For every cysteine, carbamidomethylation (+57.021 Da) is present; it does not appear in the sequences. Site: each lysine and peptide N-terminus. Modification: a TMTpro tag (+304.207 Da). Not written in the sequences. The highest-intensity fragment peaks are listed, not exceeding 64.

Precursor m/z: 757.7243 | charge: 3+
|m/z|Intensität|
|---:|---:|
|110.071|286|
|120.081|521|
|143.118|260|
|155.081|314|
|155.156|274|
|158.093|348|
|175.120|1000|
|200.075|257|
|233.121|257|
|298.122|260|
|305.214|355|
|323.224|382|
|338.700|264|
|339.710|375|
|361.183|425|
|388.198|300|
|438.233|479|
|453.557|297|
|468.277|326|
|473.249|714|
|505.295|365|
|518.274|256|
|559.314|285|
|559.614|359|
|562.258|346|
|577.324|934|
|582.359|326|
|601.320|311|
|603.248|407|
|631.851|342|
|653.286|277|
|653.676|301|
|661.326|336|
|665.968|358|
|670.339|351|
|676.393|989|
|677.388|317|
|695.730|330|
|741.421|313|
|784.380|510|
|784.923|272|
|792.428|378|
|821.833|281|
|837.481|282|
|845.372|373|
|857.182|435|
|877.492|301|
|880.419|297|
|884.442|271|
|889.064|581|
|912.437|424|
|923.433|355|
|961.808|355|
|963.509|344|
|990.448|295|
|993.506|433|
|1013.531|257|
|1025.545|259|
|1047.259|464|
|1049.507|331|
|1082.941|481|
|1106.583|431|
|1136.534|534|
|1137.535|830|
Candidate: YSDNQPGVLIQVYEGER (secure)
Modified residues: only the fixed ones
Formula: C94[13C]7H156N24[15N]2O33
Monoisotopic mass: 2270.1504 Da
Precursor mass error: +0.3 ppm
Share of listed intensity explained: 23%
Precursor neutral mass: 2270.151 Da
Cleavage: one end was not made by the enzyme
What each peak is:
y1+: 175.120
y3+: 361.183
y5+: 653.286
y7+: 880.419
y8+: 993.506
y9+: 1106.583
y11++: 631.851
b1+: 468.277
b3+: 670.339
b4+: 784.380
b5+: 912.437
y1-NH3+: 158.093
a5+: 884.442
tag ion: 305.214

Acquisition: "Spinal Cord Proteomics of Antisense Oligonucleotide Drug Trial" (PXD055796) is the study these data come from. Material from Homo sapiens was analysed. Sample details: run type: fraction series; material: spinal cord tissue; extract: high-pH reversed-phase peptide fraction; fraction: 62. The digesting enzyme was trypsin. The peptide ions were fragmented by HCD; the mass spectrometer was Orbitrap Astral.